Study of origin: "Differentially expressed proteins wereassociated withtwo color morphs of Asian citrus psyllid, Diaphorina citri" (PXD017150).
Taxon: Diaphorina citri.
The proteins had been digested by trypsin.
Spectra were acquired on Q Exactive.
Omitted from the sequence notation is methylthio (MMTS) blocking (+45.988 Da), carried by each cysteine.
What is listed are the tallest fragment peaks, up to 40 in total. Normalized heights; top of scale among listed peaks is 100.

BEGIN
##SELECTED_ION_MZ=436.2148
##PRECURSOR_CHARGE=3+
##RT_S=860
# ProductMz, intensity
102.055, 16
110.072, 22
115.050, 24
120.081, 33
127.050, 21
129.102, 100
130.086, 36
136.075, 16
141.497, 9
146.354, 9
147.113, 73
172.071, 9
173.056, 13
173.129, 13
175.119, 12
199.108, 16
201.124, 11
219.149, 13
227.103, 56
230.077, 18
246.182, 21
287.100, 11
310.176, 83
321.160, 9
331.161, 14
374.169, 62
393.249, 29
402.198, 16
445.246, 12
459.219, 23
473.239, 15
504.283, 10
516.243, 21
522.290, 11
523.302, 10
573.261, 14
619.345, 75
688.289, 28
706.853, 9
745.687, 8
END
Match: KSDAGGGDPEFVK
Confidence: 99%
Formula: C56H87N15O21
Monoisotopic mass: 1305.6201 Da
Precursor mass error: +1.9 ppm
Cleavages seen: 10 of 12
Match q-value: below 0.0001
Source protein: Troponin T isoform X4 (LOC103514096, A0A3Q0J8A6)
Location: 24-36
Precursor neutral mass: 1305.623 Da
Residues the ladder does not order: K1-D3
Ion assignments:
* 147.11 = y1+
* 246.18 = y2+
* 393.25 = y3+
* 522.29 = y4+
* 619.35 = y5+
* 310.18 = y5++
* 331.16 = b3+
* 402.20 = b4+
* 459.22 = b5+
* 516.24 = b6+
* 573.26 = b7+
* 688.29 = b8+
* 129.10 = y1-H2O+
* 130.09 = y1-NH3+
* 504.28 = y4-H2O+
* 199.11 = b2-NH3+
* 115.05 = int GG
* 172.07 = int GGG
* 173.06 = int GD
* 227.10 = int PE
* 230.08 = int GGD
* 287.10 = int GGGD
* 374.17 = int PEF
* 473.24 = int PEFV
* 102.06 = Imm-E
* 120.08 = Imm-F